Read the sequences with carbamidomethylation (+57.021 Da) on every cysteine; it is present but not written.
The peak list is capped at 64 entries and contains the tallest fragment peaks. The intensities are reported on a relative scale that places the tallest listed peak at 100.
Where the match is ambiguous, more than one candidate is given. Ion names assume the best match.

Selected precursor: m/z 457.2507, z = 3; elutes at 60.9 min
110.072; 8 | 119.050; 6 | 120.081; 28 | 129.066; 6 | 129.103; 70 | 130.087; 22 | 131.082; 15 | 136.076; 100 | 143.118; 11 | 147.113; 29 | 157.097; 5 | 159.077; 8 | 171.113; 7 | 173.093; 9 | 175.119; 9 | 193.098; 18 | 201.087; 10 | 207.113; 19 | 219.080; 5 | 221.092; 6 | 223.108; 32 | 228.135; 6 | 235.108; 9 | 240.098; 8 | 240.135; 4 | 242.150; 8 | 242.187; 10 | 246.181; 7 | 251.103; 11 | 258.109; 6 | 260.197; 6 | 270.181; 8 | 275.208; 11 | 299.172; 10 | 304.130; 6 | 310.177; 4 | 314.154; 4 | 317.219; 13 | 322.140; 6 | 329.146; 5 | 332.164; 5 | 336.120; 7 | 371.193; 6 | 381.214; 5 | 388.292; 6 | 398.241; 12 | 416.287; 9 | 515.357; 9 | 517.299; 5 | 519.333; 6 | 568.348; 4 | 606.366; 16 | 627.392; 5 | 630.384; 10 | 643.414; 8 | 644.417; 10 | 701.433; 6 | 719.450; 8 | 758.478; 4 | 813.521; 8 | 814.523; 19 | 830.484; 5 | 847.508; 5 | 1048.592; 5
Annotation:
* 147.113 = y1
* 260.197 = y2
* 517.299 = y4
* 630.384 = y5
* 758.478 = y6
* 171.113 = b2
* 129.103 = y1-H2O
* 130.087 = y1-NH3
* 242.187 = y2-H2O
* 143.118 = a2
* 336.120 = int(GYD)
* 371.193 = int(LEQ)
* 136.076 = imm(Y)
Likeliest peptide: IGYDYKLEQIK [98%]
Modifications: none; Precursor error: +1.0 ppm; Cleavages seen: 6 of 10; Protein: Long-chain-fatty-acid--CoA ligase 4 (Acsl4, Q9QUJ7); Protein positions: 402-412; Taxon: Mus musculus; Order not fixed by the main ion series: I1-G2, Y3-Y5, E8-Q9
Likely co-fragmented peptide: VGLQVVAVK/2 at m/z 456.80, with b2 157.097, y2 246.181, b3 270.181, y3 317.219, b4 398.241, y4 416.287, y5 515.357, y6 643.414, y8 813.521

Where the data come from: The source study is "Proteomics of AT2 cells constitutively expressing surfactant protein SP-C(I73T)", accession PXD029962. Origin (species): Mus musculus. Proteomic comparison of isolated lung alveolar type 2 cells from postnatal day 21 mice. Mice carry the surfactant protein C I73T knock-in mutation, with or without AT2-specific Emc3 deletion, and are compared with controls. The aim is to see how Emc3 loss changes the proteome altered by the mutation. Sample details: strain: C57BL/6J; material: isolated lung alveolar type 2 cells; genotype: Sftpc I73T knock-in with Emc3 deletion in AT2 cells (I73T/CreERT;Emc3 flox/flox). Protein digestion was performed with trypsin. MS2 spectra: HCD, acquired on Q Exactive HF.